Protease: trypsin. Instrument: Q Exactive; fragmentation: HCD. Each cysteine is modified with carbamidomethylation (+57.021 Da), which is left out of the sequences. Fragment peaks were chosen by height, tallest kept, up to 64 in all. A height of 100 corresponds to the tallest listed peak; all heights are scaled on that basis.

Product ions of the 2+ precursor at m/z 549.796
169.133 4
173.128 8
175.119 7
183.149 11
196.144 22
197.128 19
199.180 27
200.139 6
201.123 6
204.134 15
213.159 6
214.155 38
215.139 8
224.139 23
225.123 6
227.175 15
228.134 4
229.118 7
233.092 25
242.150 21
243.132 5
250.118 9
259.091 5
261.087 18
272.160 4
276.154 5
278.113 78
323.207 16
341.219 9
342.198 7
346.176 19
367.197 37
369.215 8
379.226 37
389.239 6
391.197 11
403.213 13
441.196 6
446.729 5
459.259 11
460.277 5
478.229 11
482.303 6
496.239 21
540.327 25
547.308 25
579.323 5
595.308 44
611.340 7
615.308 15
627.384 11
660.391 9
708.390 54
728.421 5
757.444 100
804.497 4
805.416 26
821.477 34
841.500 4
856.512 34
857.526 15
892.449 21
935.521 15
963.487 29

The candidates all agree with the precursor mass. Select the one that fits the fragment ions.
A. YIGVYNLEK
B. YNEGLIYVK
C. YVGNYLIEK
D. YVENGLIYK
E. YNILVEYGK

E

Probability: 0.99
What each peak is: 278.113 = b2+, 708.390 = y6+, 595.308 = y5+, 367.197 = y3+, 821.477 = y7+, 496.239 = y4+, 261.087 = b2-NH3+, 935.521 = y8+, 204.134 = y2+, 459.259 = y8-H2O++, 478.229 = y4-H2O+, 391.197 = b3+, 250.118 = a2+
Looks chimeric with: QIVPISALEK/2 at m/z 549.33, with 242.150 = b2+, 276.154 = y2+, 341.219 = b3+, 389.239 = y3+, 460.277 = y4+, 547.308 = y5+, 660.391 = y6+, 757.444 = y7+, 856.512 = y8+